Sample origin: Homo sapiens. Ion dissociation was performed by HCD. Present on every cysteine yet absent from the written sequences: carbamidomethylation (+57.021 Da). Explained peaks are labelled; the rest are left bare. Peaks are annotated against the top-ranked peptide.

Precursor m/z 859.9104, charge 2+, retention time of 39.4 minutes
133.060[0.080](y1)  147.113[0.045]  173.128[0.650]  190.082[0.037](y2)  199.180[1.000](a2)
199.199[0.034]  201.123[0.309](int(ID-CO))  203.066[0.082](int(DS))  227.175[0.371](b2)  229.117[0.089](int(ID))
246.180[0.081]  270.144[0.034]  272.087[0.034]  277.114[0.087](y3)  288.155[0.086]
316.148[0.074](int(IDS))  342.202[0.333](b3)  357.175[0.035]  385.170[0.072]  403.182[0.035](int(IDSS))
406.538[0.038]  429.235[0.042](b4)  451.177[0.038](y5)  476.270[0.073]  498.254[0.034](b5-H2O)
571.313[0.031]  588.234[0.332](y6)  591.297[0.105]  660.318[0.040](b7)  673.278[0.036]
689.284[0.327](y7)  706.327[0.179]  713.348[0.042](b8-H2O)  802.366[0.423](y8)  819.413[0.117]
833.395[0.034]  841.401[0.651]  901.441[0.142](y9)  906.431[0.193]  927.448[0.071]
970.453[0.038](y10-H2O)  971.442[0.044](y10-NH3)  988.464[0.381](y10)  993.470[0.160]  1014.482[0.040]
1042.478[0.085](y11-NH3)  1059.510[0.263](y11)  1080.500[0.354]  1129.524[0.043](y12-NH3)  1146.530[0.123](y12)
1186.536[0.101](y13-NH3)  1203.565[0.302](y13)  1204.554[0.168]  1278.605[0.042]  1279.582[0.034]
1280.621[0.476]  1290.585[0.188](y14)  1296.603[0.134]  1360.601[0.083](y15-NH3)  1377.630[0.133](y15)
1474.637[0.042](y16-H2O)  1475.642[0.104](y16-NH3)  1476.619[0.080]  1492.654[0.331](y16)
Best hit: LIDSSGSASVLTHSSSGN 99%
Modifications: none
Elemental formula: C69H115N21O30
Monoisotopic mass: 1717.8119 Da
Precursor mass error: -3.3 ppm
Explained intensity: 60%
From protein: Oxysterol-binding protein-related protein 9 (OSBPL9, Q96SU4)
Residues: 311-328
Neutral mass: 1717.806 Da
Residues the ladder does not order: none